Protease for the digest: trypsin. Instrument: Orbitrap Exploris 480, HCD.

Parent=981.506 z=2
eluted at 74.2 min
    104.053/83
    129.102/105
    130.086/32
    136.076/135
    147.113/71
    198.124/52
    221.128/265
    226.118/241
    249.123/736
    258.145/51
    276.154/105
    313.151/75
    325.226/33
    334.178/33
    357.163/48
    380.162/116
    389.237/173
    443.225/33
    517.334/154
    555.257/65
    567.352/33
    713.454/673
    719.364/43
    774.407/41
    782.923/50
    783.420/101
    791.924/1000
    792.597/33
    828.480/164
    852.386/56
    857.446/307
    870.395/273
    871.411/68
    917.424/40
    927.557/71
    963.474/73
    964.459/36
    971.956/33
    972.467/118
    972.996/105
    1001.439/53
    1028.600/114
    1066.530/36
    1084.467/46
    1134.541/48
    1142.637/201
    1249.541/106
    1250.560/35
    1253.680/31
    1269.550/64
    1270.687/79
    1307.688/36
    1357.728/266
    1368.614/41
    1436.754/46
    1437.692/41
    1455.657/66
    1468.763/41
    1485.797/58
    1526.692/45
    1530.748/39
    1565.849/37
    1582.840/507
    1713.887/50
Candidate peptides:
1. TFMPQSQNTVDPVKLEK (99%)
Explained intensity: 79%; Bonds covered: 14 of 16; Observed mass: 1960.997 Da
Identified fragments: y1 147.113; y2 276.154; y3 389.237; y4 517.334; y6 713.454; y7 828.480; y8 927.557; y9 1028.600; y10 1142.637; y11 1270.687; y12 1357.728; y13 1485.797; y14 1582.840; y14++ 791.924; y15 1713.887; y15++ 857.446; b2 249.123; b3 380.162; b10 1134.541; b11 1249.541; y1-H2O 129.102; y1-NH3 130.086; y2-H2O 258.145; y11-NH3 1253.680; y13-NH3 1468.763; y14-H2O++ 782.923; y14-NH3++ 783.420; a2 221.128; prec-NH3++ 972.996; internal-PQ-CO 198.124; internal-PQ 226.118; internal-PQS 313.151; internal-QNTV 443.225; internal-PVKLE 567.352; immonium M 104.053